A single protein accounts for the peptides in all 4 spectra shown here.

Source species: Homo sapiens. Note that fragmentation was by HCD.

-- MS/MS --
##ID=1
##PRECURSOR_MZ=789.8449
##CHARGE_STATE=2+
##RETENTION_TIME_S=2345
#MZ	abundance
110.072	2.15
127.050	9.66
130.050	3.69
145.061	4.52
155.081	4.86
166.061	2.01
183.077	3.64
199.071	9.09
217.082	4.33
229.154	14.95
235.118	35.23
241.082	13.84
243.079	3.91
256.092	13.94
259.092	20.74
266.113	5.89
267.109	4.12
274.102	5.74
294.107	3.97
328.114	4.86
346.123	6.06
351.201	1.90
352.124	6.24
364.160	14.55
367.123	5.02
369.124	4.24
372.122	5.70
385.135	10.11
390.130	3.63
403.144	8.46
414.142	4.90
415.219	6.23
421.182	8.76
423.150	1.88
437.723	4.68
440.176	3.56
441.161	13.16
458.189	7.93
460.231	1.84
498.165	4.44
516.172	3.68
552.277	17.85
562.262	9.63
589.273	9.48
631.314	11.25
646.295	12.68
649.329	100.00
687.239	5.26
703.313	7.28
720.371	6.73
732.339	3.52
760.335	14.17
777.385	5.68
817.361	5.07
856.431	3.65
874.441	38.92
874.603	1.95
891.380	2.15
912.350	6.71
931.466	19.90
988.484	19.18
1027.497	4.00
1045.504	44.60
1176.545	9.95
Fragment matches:
mz,ion
649.329,y6
1045.504,y12
874.441,y9
235.118,int. PH
259.092,int. EE
931.466,y10
988.484,y11
552.277,y5
229.154,y2
364.160,int. PHE
256.092,b3-18
241.082,int. EE-18
631.314,y6-18
385.135,b4-18
1176.545,y13
127.050,b2-18
589.273,int. PGAPHE
199.071,int. SE-18
421.182,int. PHEG
403.144,b4
720.371,y7
912.350,b11-18
415.219,y4
346.123,int. SEE
274.102,b3
372.122,int. EEM-18
777.385,y8
687.239,b8-18
328.114,int. SEE-18
155.081,int. GP
437.723,y9^2+
145.061,b2
217.082,int. SE
267.109,int. HE
1027.497,y12-18
516.172,b5-18
856.431,y9-18
390.130,int. EEM
110.072,imm. H
460.231,int. PGAPH
Leading candidate: GSEEMGGGPGAPHEGPL, probability 0.99

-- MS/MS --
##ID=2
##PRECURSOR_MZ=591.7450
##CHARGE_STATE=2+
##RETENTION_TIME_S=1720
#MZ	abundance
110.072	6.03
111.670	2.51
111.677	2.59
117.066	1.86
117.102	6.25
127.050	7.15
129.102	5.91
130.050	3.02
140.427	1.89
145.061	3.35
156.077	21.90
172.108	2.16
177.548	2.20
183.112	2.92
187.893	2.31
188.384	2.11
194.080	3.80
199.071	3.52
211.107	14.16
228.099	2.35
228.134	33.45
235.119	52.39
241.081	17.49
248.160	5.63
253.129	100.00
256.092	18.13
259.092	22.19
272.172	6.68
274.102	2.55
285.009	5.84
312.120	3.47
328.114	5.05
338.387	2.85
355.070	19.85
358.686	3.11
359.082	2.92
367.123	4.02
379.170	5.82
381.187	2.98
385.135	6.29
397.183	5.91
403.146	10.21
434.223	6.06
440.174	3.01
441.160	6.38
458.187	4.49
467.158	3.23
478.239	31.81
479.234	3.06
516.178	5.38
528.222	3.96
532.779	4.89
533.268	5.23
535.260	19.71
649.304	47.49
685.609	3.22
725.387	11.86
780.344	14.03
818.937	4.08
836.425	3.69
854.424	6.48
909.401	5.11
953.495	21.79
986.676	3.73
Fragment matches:
mz,ion
253.129,y2
235.119,y2-18
649.304,y8
478.239,y5
259.092,int. EE
156.077,y1
535.260,y6
256.092,b3-18
241.081,int. EE-18
780.344,y9
403.146,b4
127.050,b2-18
385.135,b4-18
110.072,imm. H
516.178,b5-18
145.061,b2
381.187,y4
274.102,b3
117.066,a2
Leading candidate: GSEEMGGGPGAPH, probability 0.99

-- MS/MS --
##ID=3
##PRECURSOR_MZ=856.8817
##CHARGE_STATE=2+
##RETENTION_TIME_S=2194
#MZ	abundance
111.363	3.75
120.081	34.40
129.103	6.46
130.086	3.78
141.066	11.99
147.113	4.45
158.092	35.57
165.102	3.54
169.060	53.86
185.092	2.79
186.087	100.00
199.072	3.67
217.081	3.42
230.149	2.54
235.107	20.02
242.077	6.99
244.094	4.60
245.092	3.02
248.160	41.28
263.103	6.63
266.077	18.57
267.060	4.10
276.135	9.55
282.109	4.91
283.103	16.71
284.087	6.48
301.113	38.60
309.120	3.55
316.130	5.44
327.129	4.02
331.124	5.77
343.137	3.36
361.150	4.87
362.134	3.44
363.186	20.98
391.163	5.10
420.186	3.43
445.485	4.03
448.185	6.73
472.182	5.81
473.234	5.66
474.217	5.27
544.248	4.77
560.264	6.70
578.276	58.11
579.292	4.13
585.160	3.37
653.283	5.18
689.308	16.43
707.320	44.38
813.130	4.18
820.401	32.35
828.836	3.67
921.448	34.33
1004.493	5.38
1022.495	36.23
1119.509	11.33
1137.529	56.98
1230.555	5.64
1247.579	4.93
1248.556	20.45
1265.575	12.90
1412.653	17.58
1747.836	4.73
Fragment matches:
mz,ion
186.087,b2
578.276,y5
1137.529,y10
169.060,b2-17
707.320,y6
248.160,y2
301.113,b3
1022.495,y9
158.092,a2
120.081,imm. F
921.448,y8
820.401,y7
363.186,y3
1248.556,y11-17
235.107,int. DF-28
1412.653,y12
283.103,b3-18
689.308,y6-18
1265.575,y11
1119.509,y10-18
276.135,int. FQ
448.185,b4
560.264,y5-18
263.103,int. DF
284.087,b3-17
129.103,y1-18
331.124,int. SQD
473.234,y4-18
1004.493,y9-18
474.217,y4-17
391.163,int. DFQ
1247.579,y11-18
244.094,int. QD
147.113,y1
130.086,y1-17
199.072,int. DT-18
420.186,a4
217.081,int. DT
230.149,y2-18
Leading candidate: NADFQDTTLESQDTK, probability 0.99

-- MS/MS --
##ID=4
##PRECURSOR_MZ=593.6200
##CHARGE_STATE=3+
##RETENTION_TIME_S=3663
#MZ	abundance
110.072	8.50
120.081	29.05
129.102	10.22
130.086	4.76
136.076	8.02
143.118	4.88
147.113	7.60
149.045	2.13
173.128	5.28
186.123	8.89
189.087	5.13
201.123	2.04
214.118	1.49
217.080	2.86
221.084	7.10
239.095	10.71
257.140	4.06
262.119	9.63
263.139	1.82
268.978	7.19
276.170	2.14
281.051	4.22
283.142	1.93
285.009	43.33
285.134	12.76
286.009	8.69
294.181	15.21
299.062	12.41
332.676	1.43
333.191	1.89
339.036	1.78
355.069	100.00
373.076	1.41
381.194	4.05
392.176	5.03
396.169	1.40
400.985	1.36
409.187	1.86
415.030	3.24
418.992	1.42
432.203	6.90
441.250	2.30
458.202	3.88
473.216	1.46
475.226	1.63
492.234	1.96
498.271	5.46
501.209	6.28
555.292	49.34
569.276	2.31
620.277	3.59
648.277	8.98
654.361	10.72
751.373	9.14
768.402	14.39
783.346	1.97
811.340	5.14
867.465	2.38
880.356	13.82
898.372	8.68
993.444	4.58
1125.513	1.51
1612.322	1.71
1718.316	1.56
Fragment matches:
mz,ion
555.292,y5
120.081,imm. F
294.181,y2
768.402,y7
880.356,b7-18
285.134,int. FH
654.361,y6
129.102,y1-18
262.119,int. GGF
751.373,y7-17
648.277,b5
186.123,int. NV-28
898.372,b7
110.072,imm. H
136.076,imm. Y
147.113,y1
432.203,int. FHF
501.209,b4
498.271,y4
173.128,int. SI-28
811.340,b6
189.087,a2
130.086,y1-17
993.444,b8-18
257.140,int. FH-28
217.080,b2
441.250,y3
276.170,y2-18
201.123,int. SI
783.346,a6
409.187,int. GGFF
214.118,int. NV
473.216,a4
Leading candidate: SEFHFYSINVGGFFK, probability 0.99

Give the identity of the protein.
Tumor necrosis factor ligand superfamily member 11 (TNFSF11, O14788).

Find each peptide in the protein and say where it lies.
GSEEMGGGPGAPH (14-26), GSEEMGGGPGAPHEGPL (14-30), NADFQDTTLESQDTK (96-110), SEFHFYSINVGGFFK (268-282).

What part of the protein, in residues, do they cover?
47 of 317 residues covered (15%).